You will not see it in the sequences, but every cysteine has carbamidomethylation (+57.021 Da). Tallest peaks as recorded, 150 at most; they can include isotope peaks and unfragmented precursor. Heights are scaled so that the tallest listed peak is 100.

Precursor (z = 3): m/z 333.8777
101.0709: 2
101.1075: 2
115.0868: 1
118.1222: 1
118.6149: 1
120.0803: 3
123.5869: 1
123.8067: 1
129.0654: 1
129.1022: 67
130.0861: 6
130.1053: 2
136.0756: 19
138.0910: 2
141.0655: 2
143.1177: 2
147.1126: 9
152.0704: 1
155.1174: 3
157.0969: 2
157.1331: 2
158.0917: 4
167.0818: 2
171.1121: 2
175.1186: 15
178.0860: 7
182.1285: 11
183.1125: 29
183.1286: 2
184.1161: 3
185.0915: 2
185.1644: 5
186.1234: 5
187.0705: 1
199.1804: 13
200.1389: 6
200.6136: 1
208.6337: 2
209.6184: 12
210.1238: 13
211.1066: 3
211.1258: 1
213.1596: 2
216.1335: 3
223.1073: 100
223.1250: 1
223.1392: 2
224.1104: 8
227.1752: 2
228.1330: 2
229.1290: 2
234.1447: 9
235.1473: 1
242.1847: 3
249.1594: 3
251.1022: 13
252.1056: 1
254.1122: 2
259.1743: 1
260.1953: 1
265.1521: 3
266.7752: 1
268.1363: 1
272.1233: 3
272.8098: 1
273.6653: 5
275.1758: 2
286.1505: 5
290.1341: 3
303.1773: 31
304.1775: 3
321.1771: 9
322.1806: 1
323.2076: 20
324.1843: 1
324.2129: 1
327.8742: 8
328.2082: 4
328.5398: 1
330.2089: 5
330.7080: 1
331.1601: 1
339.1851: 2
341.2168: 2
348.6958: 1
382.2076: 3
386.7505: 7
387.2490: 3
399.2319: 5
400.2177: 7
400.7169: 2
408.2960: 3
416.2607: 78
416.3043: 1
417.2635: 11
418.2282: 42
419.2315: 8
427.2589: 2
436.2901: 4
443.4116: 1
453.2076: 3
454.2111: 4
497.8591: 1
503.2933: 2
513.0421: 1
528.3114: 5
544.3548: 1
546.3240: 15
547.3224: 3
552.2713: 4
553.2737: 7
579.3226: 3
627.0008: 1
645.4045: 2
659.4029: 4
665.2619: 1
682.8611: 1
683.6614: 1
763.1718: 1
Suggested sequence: QVLIKPSSK
Certainty: 99%
Modified residues: none
Chemical formula: C45H82N12O13
Monoisotopic mass: 998.6124 Da
Bond coverage: 8 of 8
Protein: 40S ribosomal protein S15a (AXG93_209s1160, A0A176W5G8)
Taxon: Marchantia polymorpha
Precursor neutral mass: 998.611 Da
Marked peaks: a1 (101.0709); immonium K (101.1075); y1-H2O (129.1022); y1-NH3 (130.0861); y1-H2O+i (130.1053); y1 (147.1126); a2 (200.1389); y4-H2O(2+) (200.6136); y4(2+) (209.6184); b2-H2O (210.1238); b2-NH3 (211.1066); b2-H2O+i (211.1258); y2-H2O (216.1335); b2 (228.1330); y2 (234.1447); y2+i (235.1473); internal PSS-H2O (254.1122); y5-NH3(2+) (265.1521); internal PSS (272.1233); y5(2+) (273.6653); y3 (321.1771); y3+i (322.1806); b3-H2O (323.2076); b3-H2O+i (324.2129); precursor-H2O(3+) (327.8742); precursor-H2O(3+)+i (328.2082); precursor-H2O(3+)+2i (328.5398); y6(2+) (330.2089); y6(2+)+i (330.7080); b3 (341.2168); y7(2+) (386.7505); y7(2+)+i (387.2490); y4-H2O (400.2177); y4 (418.2282); y4+i (419.2315); b8(2+) (427.2589); y8(2+) (436.2901); y5-H2O (528.3114); y5 (546.3240); y5+i (547.3224); y6 (659.4029)

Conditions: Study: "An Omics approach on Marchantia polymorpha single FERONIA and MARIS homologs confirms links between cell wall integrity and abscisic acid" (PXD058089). Sample from Marchantia polymorpha. Sample conditions: run type: fraction series; material: thallus with rhizoids; pooled conditions: Tak-1, Tak-2, Mpfer-1, Mpmri-1; extract: strong cation exchange fractionation; fraction: SCX fraction 8. The sample was digested using trypsin. The instrument in this experiment was Q Exactive Plus; ions were fragmented by HCD.